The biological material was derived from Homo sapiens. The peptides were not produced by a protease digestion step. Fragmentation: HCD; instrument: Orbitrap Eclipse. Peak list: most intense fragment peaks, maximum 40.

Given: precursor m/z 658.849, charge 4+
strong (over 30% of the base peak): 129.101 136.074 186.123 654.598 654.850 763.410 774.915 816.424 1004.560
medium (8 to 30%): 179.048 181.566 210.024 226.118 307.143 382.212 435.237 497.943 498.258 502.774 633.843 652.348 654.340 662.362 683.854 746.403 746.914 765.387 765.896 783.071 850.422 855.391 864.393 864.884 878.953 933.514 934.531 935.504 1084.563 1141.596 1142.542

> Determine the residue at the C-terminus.
Cysteine [C].

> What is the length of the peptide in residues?
23 residues long.

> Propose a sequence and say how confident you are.
GKTTYEKYLGPQYVAGITNLKKC(+57.02)
How sure: 99%
Alternatives: -

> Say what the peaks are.
136.07 imm. Y | 179.05 y1 | 186.12 b2 | 226.12 internal PQ | 307.14 y2 | 382.21 y6++ | 435.24 y3 | 497.94 y13+++ | 502.77 y9++ | 633.84 y11++ | 654.34 precursor-H2O++++ | 654.60 precursor-NH3++++ | 654.85 precursor-NH3++++ isotope | 662.36 y5 | 683.85 b12++ | 746.40 y13++ | 763.41 y6 | 765.39 b13++ | 765.90 y14-H2O++ | 774.92 y14++ | 816.42 y21+++ | 850.42 b15++ | 878.95 b16++ | 933.51 y8 | 935.50 b17++ | 1004.56 y9 | 1084.56 b9 | 1141.60 b10

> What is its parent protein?
Lactotransferrin (LTF, P02788), residues 674 to 696.

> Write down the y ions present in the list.
y1, y2, y3, y5, y6, y8, y9, y11, y13, y14 and y21.

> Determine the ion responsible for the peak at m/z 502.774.
m/z 502.774 is assigned as y9++, that is, the last 9 residues (AGITNLKKC), charge 2+.

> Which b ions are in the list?
b2, b9, b10, b12, b13, b15, b16 and b17.